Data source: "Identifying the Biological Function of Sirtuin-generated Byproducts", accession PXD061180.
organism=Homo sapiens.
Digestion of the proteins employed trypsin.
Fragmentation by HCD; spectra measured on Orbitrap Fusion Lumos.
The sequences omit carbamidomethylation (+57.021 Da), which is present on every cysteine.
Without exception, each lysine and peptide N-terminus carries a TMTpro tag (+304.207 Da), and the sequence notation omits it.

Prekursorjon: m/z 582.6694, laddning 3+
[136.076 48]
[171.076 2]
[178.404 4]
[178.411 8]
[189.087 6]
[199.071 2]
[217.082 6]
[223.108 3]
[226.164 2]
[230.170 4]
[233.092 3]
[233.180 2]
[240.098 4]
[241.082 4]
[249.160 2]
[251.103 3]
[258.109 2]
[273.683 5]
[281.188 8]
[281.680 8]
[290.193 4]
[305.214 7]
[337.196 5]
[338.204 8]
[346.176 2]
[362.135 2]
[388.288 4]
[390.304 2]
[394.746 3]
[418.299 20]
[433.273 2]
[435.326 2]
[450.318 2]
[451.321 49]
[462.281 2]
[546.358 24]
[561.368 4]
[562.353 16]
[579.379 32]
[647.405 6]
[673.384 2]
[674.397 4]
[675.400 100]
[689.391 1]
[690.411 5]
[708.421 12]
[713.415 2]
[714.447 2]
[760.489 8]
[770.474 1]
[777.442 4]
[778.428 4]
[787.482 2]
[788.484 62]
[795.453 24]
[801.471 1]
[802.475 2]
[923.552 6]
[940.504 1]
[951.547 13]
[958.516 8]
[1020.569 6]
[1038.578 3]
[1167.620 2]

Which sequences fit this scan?
#1 LQELYSEQK - almost certain, 99%

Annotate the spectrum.
y1 +K: 451.321
y1 2+: 226.164
y2 +Q: 579.379
y2 2+: 290.193
y3 +E: 708.421
y4 +S: 795.453
y5 +Y: 958.516
b1 +L: 418.299
b2 +Q: 546.358
b3 +E: 675.400
b4 +L: 788.484
b5 +Y: 951.547
b6 +S: 1038.578
b7 +E: 1167.620
y2-H2O: 561.368
y2-NH3: 562.353
y2-NH3 2+: 281.680
y3-H2O: 690.411
y4-H2O: 777.442
y4-NH3: 778.428
y5-H2O: 940.504
b4-H2O: 770.474
b6-H2O: 1020.569
a1: 390.304
a3: 647.405
a4: 760.489
a5: 923.552
SE-CO internal: 189.087
SE-H2O internal: 199.071
SE internal: 217.082
YS-CO internal: 223.108
YS-H2O internal: 233.092
QE-H2O internal: 240.098
YS internal: 251.103
QE internal: 258.109
immonium Y: 136.076
whole tag: 305.214